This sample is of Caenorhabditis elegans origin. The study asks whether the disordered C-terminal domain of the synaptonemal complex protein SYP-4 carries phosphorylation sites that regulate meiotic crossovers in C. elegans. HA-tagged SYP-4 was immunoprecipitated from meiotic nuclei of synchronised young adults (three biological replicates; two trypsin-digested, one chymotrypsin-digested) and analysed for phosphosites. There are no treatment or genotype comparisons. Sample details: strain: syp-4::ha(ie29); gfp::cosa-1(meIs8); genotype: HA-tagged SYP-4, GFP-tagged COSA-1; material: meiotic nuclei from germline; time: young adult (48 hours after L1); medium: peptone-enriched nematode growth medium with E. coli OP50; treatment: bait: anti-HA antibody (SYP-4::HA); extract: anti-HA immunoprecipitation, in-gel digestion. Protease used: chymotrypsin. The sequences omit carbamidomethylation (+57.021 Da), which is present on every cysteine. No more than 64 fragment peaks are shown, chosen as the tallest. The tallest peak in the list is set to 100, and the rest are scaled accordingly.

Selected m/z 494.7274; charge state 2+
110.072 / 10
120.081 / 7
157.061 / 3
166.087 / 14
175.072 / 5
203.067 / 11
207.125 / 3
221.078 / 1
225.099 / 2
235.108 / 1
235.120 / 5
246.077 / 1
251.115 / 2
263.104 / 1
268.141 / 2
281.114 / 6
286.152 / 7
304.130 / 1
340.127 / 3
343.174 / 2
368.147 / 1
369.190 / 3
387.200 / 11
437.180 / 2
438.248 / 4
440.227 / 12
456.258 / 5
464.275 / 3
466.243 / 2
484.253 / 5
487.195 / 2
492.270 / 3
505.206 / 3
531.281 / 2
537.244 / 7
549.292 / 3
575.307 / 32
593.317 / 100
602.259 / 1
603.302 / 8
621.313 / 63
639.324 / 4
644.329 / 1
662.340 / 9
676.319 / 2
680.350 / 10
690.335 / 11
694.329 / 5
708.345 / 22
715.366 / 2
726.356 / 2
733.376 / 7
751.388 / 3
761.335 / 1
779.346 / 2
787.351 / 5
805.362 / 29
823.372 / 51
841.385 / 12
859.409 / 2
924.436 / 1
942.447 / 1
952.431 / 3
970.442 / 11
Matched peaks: 166.087: y1 +F, 281.114: y2 +D, 368.147: y3 +S, 505.206: y4 +H, 602.259: y5 +P, 859.409: y7 +RT, 286.152: b2 +ER, 387.200: b3 +T, 484.253: b4 +P, 621.313: b5 +H, 708.345: b6 +S, 823.372: b7 +D, 263.104: y2-H2O, 487.195: y4-H2O, 268.141: b2-H2O, 369.190: b3-H2O, 466.243: b4-H2O, 603.302: b5-H2O, 690.335: b6-H2O, 805.362: b7-H2O, 456.258: a4, 593.317: a5, 680.350: a6, 175.072: SD-CO internal, 203.067: SD internal, 207.125: PH-CO internal, 225.099: HS internal, 235.120: PH internal, 340.127: HSD internal, 437.180: PHSD internal, 492.270: RTPH internal, 110.072: imm(H), 120.081: imm(F)
Leading candidate: ERTPHSDF (very high)
Modified residues: none
Precursor mass error: -0.8 ppm
Matched intensity: 74%
Bonds covered: 7 of 7
Protein's organism: Caenorhabditis elegans
Observed mass: 987.440 Da
Order taken from the database: none